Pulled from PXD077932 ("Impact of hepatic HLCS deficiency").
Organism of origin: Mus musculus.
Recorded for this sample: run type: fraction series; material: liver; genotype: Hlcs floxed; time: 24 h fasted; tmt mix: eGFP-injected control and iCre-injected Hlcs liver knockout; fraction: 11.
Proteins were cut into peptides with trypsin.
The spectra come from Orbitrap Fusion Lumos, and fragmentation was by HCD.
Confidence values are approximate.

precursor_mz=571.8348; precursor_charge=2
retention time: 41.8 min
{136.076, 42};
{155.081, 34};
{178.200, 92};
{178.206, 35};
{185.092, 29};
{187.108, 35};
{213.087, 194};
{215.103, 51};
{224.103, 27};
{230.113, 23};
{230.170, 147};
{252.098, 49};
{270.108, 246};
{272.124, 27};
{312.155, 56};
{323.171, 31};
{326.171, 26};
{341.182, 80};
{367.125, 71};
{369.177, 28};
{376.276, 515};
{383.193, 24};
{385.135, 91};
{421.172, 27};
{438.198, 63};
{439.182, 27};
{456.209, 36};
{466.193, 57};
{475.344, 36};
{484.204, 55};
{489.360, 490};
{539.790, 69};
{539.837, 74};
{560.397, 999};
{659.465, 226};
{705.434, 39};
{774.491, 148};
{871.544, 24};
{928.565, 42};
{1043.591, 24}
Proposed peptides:
* VDGPDVALK(+229.16) | firm, 99%
Modified residues: a TMT 6/10/11-plex tag on K9
Explained intensity: 83%
Taxon: Mus musculus
Identified fragments: internal GP at 155.081, internal PD-28 at 185.092, a2 at 187.108, internal PD at 213.087, b2 at 215.103, whole tag at 230.170, internal DGP at 270.108, b3 at 272.124, internal PDV at 312.155, a4 at 341.182, b4 at 369.177, y1 at 376.276, internal PDVA at 383.193, internal DGPD at 385.135, a5 at 456.209, b5-18 at 466.193, b5 at 484.204, y2 at 489.360, y3 at 560.397, y4 at 659.465, y5 at 774.491, y6 at 871.544, y7 at 928.565, y8 at 1043.591